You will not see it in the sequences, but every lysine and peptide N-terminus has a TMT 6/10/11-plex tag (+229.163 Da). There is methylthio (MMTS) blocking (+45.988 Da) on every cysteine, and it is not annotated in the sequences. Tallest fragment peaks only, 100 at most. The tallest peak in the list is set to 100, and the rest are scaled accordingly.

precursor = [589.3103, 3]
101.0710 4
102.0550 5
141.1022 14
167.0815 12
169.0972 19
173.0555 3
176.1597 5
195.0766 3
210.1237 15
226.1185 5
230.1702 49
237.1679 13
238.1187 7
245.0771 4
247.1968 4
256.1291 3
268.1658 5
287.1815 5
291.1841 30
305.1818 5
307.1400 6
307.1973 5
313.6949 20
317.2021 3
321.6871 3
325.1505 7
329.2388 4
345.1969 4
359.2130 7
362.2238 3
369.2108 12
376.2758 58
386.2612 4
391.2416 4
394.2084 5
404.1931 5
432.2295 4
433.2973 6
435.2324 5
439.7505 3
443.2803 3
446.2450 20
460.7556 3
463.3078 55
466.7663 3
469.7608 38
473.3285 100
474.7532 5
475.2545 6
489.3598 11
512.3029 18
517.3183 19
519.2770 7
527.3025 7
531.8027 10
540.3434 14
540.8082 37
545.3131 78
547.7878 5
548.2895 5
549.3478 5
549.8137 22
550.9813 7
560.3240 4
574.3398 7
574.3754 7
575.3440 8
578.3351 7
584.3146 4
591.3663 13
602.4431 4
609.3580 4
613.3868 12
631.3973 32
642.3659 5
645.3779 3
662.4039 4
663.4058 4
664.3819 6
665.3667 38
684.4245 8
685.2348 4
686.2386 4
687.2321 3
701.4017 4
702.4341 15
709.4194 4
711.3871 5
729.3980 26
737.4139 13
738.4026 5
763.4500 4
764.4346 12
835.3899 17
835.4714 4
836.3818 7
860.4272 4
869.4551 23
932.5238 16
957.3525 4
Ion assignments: {"102.06": "imm. E", "226.12": "PAG internal", "230.17": "whole tag", "237.17": "y2++", "238.12": "PSA-H2O internal", "256.13": "PSA internal", "307.20": "y4-H2O++", "359.21": "b1", "376.28": "y1", "391.24": "y6-H2O++", "446.25": "b2", "473.33": "y2", "517.32": "a3", "527.30": "b3-H2O", "545.31": "b3", "574.38": "y3", "613.39": "y4-H2O", "631.40": "y4", "642.37": "b4", "684.42": "y5-H2O", "701.40": "a5", "702.43": "y5", "711.39": "b5-H2O", "729.40": "b5", "869.46": "b7-H3PO4"}
Ranking: {"ESVPSAS[+79.9663]PAGTPK": "firm, 98%"}
PTMs: phosphorylation on S7
Formula: C68[13C]8H127N16[15N]2O27P
Error: +1.5 ppm
Bonds covered: 10 of 12
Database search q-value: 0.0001
Protein: Vacuolar protein sorting 13D (Vps13d, B1ART2)
Position in protein: 2074-2086
Taxon: Mus musculus
Neutral mass: 1764.909 Da

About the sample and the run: Sample: Mus musculus. Conditions of this sample: strain: C57BL/6J; material: quadriceps muscle; extract: TiO2 phosphopeptide enrichment (acetyl-lysine flow-through); sex: male; mixed groups: young, aged, aged + Corylin, pooled reference. Digested with trypsin. These spectra were measured on Orbitrap Fusion Lumos.